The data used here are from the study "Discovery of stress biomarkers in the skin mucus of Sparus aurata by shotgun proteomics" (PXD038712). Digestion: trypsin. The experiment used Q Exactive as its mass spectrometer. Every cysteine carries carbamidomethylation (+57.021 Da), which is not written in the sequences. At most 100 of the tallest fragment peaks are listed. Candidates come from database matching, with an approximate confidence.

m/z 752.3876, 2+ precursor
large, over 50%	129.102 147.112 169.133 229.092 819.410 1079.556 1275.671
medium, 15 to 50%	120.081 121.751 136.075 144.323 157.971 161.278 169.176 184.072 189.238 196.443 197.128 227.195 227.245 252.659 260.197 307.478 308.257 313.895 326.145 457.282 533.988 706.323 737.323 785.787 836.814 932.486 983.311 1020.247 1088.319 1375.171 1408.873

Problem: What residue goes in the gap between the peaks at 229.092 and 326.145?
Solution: The difference is 97.053, which corresponds to proline (P), residue mass 97.053.

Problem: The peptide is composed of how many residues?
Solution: The peptide is 13 residues long.

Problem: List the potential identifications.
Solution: NNPVFLISEDDLK [very high, 99%]

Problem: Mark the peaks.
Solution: [(819.410, "y7+"), (229.092, "b2+"), (1079.556, "y9+"), (129.102, "y1-H2O+"), (1275.671, "y11+"), (147.112, "y1+"), (326.145, "b3+"), (932.486, "y8+"), (260.197, "y2+"), (120.081, "imm. F"), (457.282, "int. PVFL"), (706.323, "y6+")]

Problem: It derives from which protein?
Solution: E3 UFM1-protein ligase 1 (UFL1, A0A671U920), residues 390 to 402.

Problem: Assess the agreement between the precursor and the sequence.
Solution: The error is -0.7 ppm, given a calculated m/z of 752.3881.

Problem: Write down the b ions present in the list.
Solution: b2 and b3.